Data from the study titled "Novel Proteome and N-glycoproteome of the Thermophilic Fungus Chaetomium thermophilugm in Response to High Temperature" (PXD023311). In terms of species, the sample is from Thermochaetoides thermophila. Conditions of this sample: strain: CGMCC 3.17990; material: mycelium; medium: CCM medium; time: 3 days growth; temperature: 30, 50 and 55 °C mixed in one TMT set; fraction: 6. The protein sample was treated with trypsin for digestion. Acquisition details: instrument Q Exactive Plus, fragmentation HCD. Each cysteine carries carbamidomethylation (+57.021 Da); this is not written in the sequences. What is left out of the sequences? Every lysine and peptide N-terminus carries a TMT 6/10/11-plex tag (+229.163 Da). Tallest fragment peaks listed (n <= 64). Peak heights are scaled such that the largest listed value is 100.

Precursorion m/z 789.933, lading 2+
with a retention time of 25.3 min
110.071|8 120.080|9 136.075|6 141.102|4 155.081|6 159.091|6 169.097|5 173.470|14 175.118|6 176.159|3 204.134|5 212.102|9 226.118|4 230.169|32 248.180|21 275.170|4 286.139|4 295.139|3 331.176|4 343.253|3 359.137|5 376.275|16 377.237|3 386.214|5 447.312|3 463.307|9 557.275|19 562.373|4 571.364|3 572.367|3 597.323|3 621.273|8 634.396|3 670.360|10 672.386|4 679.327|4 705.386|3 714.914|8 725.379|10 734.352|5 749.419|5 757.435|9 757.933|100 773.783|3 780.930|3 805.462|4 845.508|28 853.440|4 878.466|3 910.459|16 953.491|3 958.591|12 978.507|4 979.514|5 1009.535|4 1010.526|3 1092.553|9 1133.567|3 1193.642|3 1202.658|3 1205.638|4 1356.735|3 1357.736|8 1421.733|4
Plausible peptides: {"M[Oxidation]EDIPWVSK": 0.99}
Modifications: oxidation on M1
Calculated monoisotopic mass: 1577.8529 Da
Intensity explained: 49%
Bond coverage: 6 of 8
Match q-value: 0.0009
From protein: Xylosidase-like protein (CTHT_0011440, G0S0W1)
Taxon: Chaetomium thermophilum
Order taken from the database: E2-D3, P5-W6
Fragment ions: 757.933 prec-CH4SO^2, 230.169 cleaved tag, 845.508 y5, 557.275 b3-CH4SO, 376.275 y1, 958.591 y6, 670.360 b4-CH4SO, 463.307 y2, 621.273 b3, 159.091 W immonium, 734.352 b4, 562.373 y3, 1202.658 y8, 953.491 b6-CH4SO, 780.930 prec-H2O^2